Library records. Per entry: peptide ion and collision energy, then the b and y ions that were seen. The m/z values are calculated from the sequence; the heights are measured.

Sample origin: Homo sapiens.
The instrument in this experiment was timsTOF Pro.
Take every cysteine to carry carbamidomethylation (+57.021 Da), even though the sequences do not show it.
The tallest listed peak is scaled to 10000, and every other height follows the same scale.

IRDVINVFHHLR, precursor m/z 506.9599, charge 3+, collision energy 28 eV
	213.1346 [7710] y3++
	281.6641 [3491] y4++
	288.2030 [3091] y2
	355.1983 [10000] y5++
	385.2194 [2510] b3
	405.7452 [3091] b7++
	425.2619 [4109] y3
	484.2878 [6108] b4
	547.8089 [3237] b9++
	562.3209 [8398] y4
	597.3719 [2473] b5
	616.3384 [2328] b10++
	625.3436 [3127] y10++
	703.3942 [2800] y11++
	709.3893 [4109] y5
	711.4148 [6616] b6
	808.4576 [1237] y6
	810.4832 [1490] b7
	922.5006 [728] y7
	957.5516 [1927] b8
	1035.5847 [1854] y8

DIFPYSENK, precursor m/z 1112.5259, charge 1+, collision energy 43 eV
	376.1867 [5801] b3
	473.2395 [5801] b4
	477.2303 [7158] y4
	640.2937 [3210] y5
	737.3464 [10000] y6
	852.3774 [3210] b7
	884.4149 [4814] y7
	997.4989 [7656] y8

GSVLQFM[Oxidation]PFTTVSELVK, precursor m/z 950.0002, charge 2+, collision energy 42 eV
	244.1292 [4492] b3
	357.2133 [5000] b4
	359.2653 [3188] y3
	485.2718 [5220] b5
	488.3079 [3623] y4
	575.3399 [4565] y5
	632.3402 [10000] b6
	674.4083 [3115] y6
	775.4560 [2174] y7
	779.3756 [7827] b7
	876.5037 [5869] y8
	1023.4968 [5146] b9
	1023.5721 [3479] y9
	1120.6249 [6812] y10
	1124.5446 [2029] b10
	1267.6603 [4058] y11
	1414.7286 [4131] y12
	1542.7872 [1522] y13

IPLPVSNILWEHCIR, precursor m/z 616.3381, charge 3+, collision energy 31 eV
	211.1441 [2937] b2
	288.2030 [2416] y2
	293.1499 [3606] y4++
	324.2282 [2081] b3
	448.2337 [2900] y3
	450.7109 [3010] y6++
	507.2529 [781] y7++
	563.7949 [2268] y8++
	585.2926 [5430] y4
	607.3813 [2416] b6
	620.8164 [2416] y9++
	664.3324 [5239] y10++
	713.8666 [1859] y11++
	714.3351 [4202] y5
	721.4243 [2715] b7
	762.3930 [10000] y12++
	818.9351 [1896] y13++
	834.5084 [2490] b8
	867.4614 [3755] y14++
	900.4145 [4387] y6
	947.5924 [2045] b9
	1013.4985 [3420] y7
	1126.5826 [1896] y8
	1133.6718 [781] b10
	1240.6255 [1710] y9
	1327.6576 [967] y10
	1523.7787 [1934] y12

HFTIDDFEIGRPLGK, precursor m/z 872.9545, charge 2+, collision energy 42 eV
	285.1346 [7593] b2
	386.1823 [10000] b3
	414.2711 [4304] y4
	499.2664 [6074] b4
	570.3722 [5947] y5
	614.2933 [2913] b5
	627.3937 [8989] y6
	729.3203 [7974] b6
	740.4777 [6074] y7
	869.5203 [5190] y8
	876.3887 [1646] b7
	1005.4312 [4810] b8
	1016.5887 [4683] y9
	1118.5153 [6836] b9
	1131.6157 [7344] y10
	1246.6426 [7720] y11
	1331.6378 [2532] b11
	1359.7267 [1266] y12
	1460.7744 [8354] y13
	1541.7747 [4304] b13
	1607.8428 [1393] y14

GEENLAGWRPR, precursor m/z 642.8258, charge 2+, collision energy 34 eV
	272.1717 [10000] y2
	316.1139 [7681] b3
	428.2728 [1594] y3
	430.1569 [8408] b4
	543.2409 [8408] b5
	614.2780 [8984] b6
	614.3521 [7827] y4
	671.3736 [8550] y5
	742.4107 [5942] y6
	855.4948 [3044] y7
	1013.4799 [3479] b9
	1098.5803 [4058] y9

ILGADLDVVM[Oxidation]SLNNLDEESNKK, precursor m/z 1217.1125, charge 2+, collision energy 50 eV
	583.3450 [5791] b6
	605.3253 [4604] y5
	698.3719 [7500] b7
	734.3679 [10000] y6
	797.4404 [2896] b8
	896.5088 [5791] b9

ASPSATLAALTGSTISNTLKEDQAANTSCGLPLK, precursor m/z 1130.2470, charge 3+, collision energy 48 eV
	343.1612 [9199] b4
	357.2496 [10000] y3
	414.1983 [5698] b5
	438.2364 [5200] y8++
	470.3337 [5498] y4
	515.2460 [4700] b6
	527.3552 [7798] y5
	628.3301 [7402] b7
	699.3672 [5801] b8
	770.4043 [4299] b9
	883.4883 [4800] b10
	923.4724 [5698] y17++
	980.4938 [6099] y18++
	1024.0099 [7100] y19++
	1080.5519 [2400] y20++
	1129.5791 [7100] b23++
	1131.0757 [4900] y21++
	1131.5826 [6401] y11
	1203.1025 [5400] y23++
	1253.6263 [7100] y24++
	1259.6412 [1000] y12
	1310.1683 [1000] y25++
	1345.6869 [4600] y26++
	1381.2054 [5200] y27++
	1488.2714 [2100] y29++
	1615.8323 [5498] y32++

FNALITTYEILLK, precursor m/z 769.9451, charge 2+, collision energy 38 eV
	260.1969 [6333] y2
	262.1186 [7915] b2
	333.1557 [10000] b3
	373.2809 [4893] y3
	446.2398 [4316] b4
	486.3650 [2949] y4
	559.3239 [4675] b5
	615.4076 [2158] y5
	778.4709 [1439] y6
	879.5186 [5396] y7
	980.5663 [3813] y8
	1093.6504 [5034] y9
	1166.6093 [1798] b10
	1206.7344 [863] y10
	1277.7715 [3525] y11

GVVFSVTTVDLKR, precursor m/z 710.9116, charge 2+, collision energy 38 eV
	256.1656 [5454] b3
	403.2340 [3806] b4
	416.2980 [5000] y3
	490.2660 [4033] b5
	531.3250 [1364] y4
	589.3344 [739] b6
	630.3933 [2046] y5
	690.3821 [2443] b7
	731.4410 [2500] y6
	832.4887 [10000] y7
	931.5571 [2386] y8
	1018.5891 [6021] y9
	1165.6576 [5059] y10
	1264.7260 [2500] y11

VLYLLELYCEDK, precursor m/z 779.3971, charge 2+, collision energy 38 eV
	213.1598 [5537] b2
	262.1397 [7056] y2
	376.2231 [5444] b3
	391.1823 [4822] y3
	489.3072 [10000] b4
	551.2130 [4375] y4
	602.3912 [5894] b5
	714.2763 [6606] y5
	731.4338 [1071] b6
	827.3604 [4375] y6
	844.5179 [4731] b7
	956.4030 [2053] y7
	1069.4871 [2947] y8
	1182.5710 [6338] y9
	1345.6344 [1875] y10

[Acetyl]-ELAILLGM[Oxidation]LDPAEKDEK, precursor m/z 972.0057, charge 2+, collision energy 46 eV
	276.1554 [2991] y2
	285.1445 [2260] b2
	356.1816 [6709] b3
	391.1823 [2126] y3
	469.2657 [10000] b4
	519.2773 [1661] y4
	582.3497 [3621] b5
	648.3199 [1428] y5
	695.4338 [1262] b6
	719.3570 [1628] y6
	752.4553 [1661] b7
	816.4098 [3953] y7
	899.4907 [698] b8
	931.4367 [1561] y8
	1044.5208 [2094] y9
	1127.6017 [332] b10
	1191.5562 [864] y10
	1248.5776 [1694] y11
	1361.6617 [2225] y12
	1474.7457 [1827] y13
	1667.8561 [997] b15

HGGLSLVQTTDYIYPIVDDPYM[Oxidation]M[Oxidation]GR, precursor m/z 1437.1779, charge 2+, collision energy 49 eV
	365.1932 [7456] b4
	452.2252 [10000] b5
	664.3777 [9639] b7
	786.3273 [6362] y6
	901.3542 [9819] y7
	1109.5586 [7817] b11
	1115.4496 [4910] y9
	1325.5864 [4727] y11
	1385.7059 [4910] b13
	1601.7339 [6909] y13